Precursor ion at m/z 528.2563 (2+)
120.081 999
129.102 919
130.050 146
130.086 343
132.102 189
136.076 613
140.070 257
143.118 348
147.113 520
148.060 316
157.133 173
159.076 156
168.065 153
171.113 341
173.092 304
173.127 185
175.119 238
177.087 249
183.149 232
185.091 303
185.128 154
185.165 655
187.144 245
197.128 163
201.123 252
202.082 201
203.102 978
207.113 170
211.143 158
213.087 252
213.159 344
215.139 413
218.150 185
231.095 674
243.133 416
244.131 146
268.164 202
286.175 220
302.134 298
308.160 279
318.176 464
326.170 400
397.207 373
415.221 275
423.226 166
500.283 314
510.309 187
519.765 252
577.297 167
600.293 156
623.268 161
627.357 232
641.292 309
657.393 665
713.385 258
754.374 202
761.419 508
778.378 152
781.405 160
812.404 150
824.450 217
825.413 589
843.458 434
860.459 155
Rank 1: TEALAM[Oxidation]FEK
Confidence in the match: 99%
Alternative assignments: none
Modifications: oxidation on M6; Molecular formula: C46H74N10O16S; Calculated monoisotopic mass: 1054.5005 Da; Error: -2.3 ppm; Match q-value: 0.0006; Protein: Uncharacterized protein (AWC38_SpisGene4055, A0A2B4SRP4); Order not fixed by the main ion series: T1-E2, A5-M6, F7-E8
Annotated peaks:
120.081 999 imm F
129.102 919 y1-H2O
130.050 146 ?
130.086 343 y1-NH3
132.102 189 ?
136.076 613 ?
140.070 257 ?
143.118 348 ?
147.113 520 y1
148.060 316 ?
157.133 173 ?
159.076 156 ?
168.065 153 ?
171.113 341 ?
173.092 304 ?
173.127 185 ?
175.119 238 ?
177.087 249 ?
183.149 232 ?
185.091 303 ?
185.128 154 ?
185.165 655 ?
187.144 245 ?
197.128 163 ?
201.123 252 ?
202.082 201 ?
203.102 978 a2
207.113 170 ?
211.143 158 ?
213.087 252 b2-H2O
213.159 344 ?
215.139 413 ?
218.150 185 ?
231.095 674 b2
243.133 416 ?
244.131 146 ?
268.164 202 ?
286.175 220 ?
302.134 298 b3
308.160 279 ?
318.176 464 ?
326.170 400 ?
397.207 373 b4-H2O
415.221 275 b4
423.226 166 y3
500.283 314 ?
510.309 187 ?
519.765 252 ?
577.297 167 y5-CH4SO
600.293 156 ?
623.268 161 ?
627.357 232 ?
641.292 309 y5
657.393 665 ?
713.385 258 ?
754.374 202 y6
761.419 508 y7-CH4SO
778.378 152 ?
781.405 160 ?
812.404 150 ?
824.450 217 ?
825.413 589 y7
843.458 434 ?
860.459 155 ?

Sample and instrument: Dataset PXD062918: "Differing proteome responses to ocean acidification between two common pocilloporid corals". The sample under study is from Stylophora pistillata. Sample details: material: whole body tissue; treatment: seawater pCO2 ~480 ppm (control); time: 62 days; medium: seawater at 28 C; method: Q Exactive HF, label-free. The proteins had been digested by trypsin. How were the ions fragmented? By HCD.